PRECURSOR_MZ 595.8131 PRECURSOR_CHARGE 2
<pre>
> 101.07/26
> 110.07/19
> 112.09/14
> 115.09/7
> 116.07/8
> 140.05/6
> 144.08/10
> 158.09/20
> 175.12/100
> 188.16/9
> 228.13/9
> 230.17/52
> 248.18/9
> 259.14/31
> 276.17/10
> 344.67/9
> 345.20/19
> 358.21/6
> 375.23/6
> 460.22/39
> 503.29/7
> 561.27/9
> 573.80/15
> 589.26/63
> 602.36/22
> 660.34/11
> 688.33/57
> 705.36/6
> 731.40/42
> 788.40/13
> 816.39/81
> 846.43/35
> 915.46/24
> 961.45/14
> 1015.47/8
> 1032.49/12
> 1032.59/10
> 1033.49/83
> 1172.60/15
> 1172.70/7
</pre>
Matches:
1) (+229.16)-DDEVQVTR, 99%
Mods: a TMT 6/10/11-plex tag on the N-terminus
Molecular formula: C46[13C]4H84N13[15N]O19
Calculated monoisotopic mass: 1189.6142 Da
Mass error: -2.1 ppm
Intensity explained: 74%
Bond coverage: 7 of 7
Residues whose order the peaks leave open: none
Peak identities: 101.07 is imm Q | 112.09 is imm R-NH3 | 158.09 is y1-NH3 | 175.12 is y1 | 228.13 is int. VQ | 230.17 is intact tag | 259.14 is y2-NH3 | 276.17 is y2 | 345.20 is b1 | 358.21 is y3-NH3 | 375.23 is y3 | 460.22 is b2 | 503.29 is y4 | 561.27 is a3 | 589.26 is b3 | 602.36 is y5 | 660.34 is a4 | 688.33 is b4 | 731.40 is y6 | 788.40 is a5 | 816.39 is b5 | 846.43 is y7 | 915.46 is b6

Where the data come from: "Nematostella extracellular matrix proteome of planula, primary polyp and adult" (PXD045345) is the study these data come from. Taxon: Nematostella vectensis. Sample details: material: decellularized mesoglea (extracellular matrix). Proteolytic enzyme: trypsin. MS instrument: Q Exactive.